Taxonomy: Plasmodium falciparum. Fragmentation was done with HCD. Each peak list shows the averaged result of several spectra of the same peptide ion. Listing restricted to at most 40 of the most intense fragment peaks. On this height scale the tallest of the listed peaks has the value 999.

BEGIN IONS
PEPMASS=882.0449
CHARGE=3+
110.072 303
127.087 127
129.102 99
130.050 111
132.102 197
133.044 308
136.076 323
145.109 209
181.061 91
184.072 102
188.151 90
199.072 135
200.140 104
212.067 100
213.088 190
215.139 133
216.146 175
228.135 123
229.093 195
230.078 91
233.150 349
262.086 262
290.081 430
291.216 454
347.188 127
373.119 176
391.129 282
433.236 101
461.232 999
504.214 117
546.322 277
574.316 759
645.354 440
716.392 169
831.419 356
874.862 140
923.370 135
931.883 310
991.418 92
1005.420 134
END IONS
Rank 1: (+144.10)-AMNIAADMC(+57.02)C(+57.02)HTNNNFIC(+57.02)ETL [99%]
Mods: an iTRAQ 4-plex tag on the N-terminus, carbamidomethylation on C9, carbamidomethylation on C10 and carbamidomethylation on C18 | Chemical formula: C104[13C]3H170N31[15N]O36S5 | Calculated mass: 2643.1130 Da | Cleavages seen: 12 of 20
Ion assignments:
| m/z | ion |
|---|---|
| 110.072 | imm. H |
| 132.102 | y1 |
| 133.044 | imm. C(cam) |
| 145.109 | tag ion |
| 188.151 | a1 |
| 200.140 | int NI-CO |
| 215.139 | y2-H2O |
| 216.146 | b1 |
| 228.135 | int NI |
| 229.093 | int NN |
| 233.150 | y2 |
| 262.086 | int C(+57.02)E-CO |
| 290.081 | int C(+57.02)E |
| 347.188 | b2 |
| 373.119 | int C(+57.02)ET-H2O |
| 391.129 | int C(+57.02)ET |
| 433.236 | a3 |
| 461.232 | b3 |
| 504.214 | y4-H2O |
| 546.322 | a4 |
| 574.316 | b4 |
| 645.354 | b5 |
| 716.392 | b6 |
| 831.419 | b7 |
| 874.862 | b14 2+ |
| 923.370 | b15-NH3 2+ |
| 931.883 | b15 2+ |
| 1005.420 | b16 2+ |